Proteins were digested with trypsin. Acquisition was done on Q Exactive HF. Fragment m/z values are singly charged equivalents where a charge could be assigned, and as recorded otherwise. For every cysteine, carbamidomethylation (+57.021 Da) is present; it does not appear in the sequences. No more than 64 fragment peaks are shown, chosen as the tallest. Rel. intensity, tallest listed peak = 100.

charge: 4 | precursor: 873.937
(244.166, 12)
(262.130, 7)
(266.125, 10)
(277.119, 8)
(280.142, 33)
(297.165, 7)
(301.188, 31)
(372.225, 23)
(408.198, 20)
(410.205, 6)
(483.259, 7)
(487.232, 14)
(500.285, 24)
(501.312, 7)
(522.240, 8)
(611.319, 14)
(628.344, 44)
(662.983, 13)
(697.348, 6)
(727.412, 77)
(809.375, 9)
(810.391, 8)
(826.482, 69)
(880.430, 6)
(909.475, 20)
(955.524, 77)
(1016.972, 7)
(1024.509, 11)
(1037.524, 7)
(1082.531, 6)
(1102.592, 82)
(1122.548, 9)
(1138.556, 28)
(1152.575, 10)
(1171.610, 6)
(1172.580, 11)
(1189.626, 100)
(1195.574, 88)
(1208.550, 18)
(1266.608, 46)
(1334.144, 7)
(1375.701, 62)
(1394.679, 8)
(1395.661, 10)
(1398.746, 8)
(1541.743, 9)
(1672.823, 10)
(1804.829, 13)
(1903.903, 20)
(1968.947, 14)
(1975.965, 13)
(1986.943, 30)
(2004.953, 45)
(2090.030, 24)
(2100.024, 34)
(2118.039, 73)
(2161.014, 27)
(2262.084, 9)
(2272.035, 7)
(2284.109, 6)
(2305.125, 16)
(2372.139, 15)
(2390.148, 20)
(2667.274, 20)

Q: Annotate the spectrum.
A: 244.166 = y2 +PK, 301.188 = y3 +G, 372.225 = y4 +A, 500.285 = y5 +Q, 628.344 = y6 +Q, 727.412 = y7 +V, 826.482 = y8 +V, 955.524 = y9 +E, 1102.592 = y10 +F, 1189.626 = y11 +S, 1375.701 = y12 +W, 280.142 = b3 +AAH, 408.198 = b4 +Q, 522.240 = b6 +GG, 1208.550 = b13, 1672.823 = b18, 880.430 = b19²⁺ +S, 1903.903 = b21 +GS, 2004.953 = b22 +T, 2118.039 = b23 +L, 2667.274 = b27, 1334.144 = b27²⁺, 483.259 = y5-NH3, 611.319 = y6-NH3, 1171.610 = y11-H2O, 262.130 = b3-H2O, 1986.943 = b22-H2O, 2100.024 = b23-H2O, 266.125 = int HQ, 277.119 = int FE

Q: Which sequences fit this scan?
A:
1. AAHQGGGTEGGERPKPAASGSTLWSFEVVQQAGPK: 99%

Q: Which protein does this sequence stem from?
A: Heme-degrading monooxygenase HmoB (mhuD, A0ABY3Z7I6), residues 90 to 124.

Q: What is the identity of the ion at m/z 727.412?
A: At m/z 727.412 the ion is y7, which denotes the last 7 residues (VQQAGPK), charge 1+.

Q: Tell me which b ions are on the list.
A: b3, b4, b6, b13, b18, b19, b21, b22, b23 and b27.